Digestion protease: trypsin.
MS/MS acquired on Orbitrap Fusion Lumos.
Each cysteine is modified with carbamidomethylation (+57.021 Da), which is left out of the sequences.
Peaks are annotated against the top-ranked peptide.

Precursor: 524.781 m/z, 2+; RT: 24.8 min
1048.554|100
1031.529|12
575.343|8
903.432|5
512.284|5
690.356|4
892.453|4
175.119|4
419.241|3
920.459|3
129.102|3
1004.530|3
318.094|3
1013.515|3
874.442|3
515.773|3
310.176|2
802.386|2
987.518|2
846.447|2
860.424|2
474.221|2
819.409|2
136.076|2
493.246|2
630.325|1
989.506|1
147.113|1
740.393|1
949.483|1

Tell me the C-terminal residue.
Residue: arginine (R).

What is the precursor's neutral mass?
It is 1047.547 Da, since (m/z − 1.00728) × 2 gives that value.

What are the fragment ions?
175.12 → y1
419.24 → y3
575.34 → y4
819.41 → y6
920.46 → y7
474.22 → b4
630.33 → b5
874.44 → b7
802.39 → y6-NH3
903.43 → y7-NH3
846.45 → a7
515.77 → precursor-H2O++
1048.55 → precursor

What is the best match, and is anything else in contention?
KTEDRPFR, probability 0.99

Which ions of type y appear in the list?
y1, y3, y4, y6 and y7.

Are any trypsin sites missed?
Cleavage did not occur after K1; the total is 1.

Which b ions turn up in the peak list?
b4, b5 and b7.